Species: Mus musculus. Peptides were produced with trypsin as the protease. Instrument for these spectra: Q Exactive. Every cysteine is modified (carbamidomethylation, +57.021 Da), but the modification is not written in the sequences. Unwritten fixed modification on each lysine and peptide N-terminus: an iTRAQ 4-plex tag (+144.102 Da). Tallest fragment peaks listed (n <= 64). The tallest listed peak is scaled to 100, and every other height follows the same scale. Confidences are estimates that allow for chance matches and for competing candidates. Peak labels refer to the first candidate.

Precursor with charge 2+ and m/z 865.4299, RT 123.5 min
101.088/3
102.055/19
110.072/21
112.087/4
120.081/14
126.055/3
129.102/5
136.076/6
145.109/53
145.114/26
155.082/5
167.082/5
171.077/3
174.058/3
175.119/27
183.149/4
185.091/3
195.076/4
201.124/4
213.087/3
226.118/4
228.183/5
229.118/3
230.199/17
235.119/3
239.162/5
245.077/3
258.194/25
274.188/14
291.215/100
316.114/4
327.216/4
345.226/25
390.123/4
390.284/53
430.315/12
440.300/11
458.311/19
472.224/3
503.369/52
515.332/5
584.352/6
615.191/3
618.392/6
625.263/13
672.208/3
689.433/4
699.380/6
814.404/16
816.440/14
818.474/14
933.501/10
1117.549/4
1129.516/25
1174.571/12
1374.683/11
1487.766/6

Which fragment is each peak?
291.215 → y1
145.109 → intact tag
390.284 → y2
503.369 → y3
258.194 → b1
345.226 → b2
1129.516 → b10-H3PO4
458.311 → b3
102.055 → immonium E
230.199 → a1
814.404 → b7-H3PO4
816.440 → precursor-H3PO4++
818.474 → y6
274.188 → y1-NH3
430.315 → a3
1174.571 → y10-H3PO4
440.300 → b3-H2O
1374.683 → y12-H3PO4
933.501 → y7
699.380 → b6-H3PO4
584.352 → b5-H3PO4
618.392 → y4
515.332 → b4
1117.549 → y9-H3PO4
201.124 → int(SL)
316.114 → int(DEA)
327.216 → b2-H2O
689.433 → y5
245.077 → int(DE)
229.118 → int(DL)

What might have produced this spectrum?
LSLGS[+79.9663]DDEADLVK (confident)

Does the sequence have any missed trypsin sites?
The peptide contains none.

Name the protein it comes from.
Cortactin-binding protein 2 (Cttnbp2, B9EJA2), residues 1506 to 1518 (shared; other genes: 1).

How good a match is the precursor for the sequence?
The error is +1.5 ppm relative to the theoretical m/z of 865.4286.

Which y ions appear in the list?
y1, y2, y3, y4, y5, y6 and y7.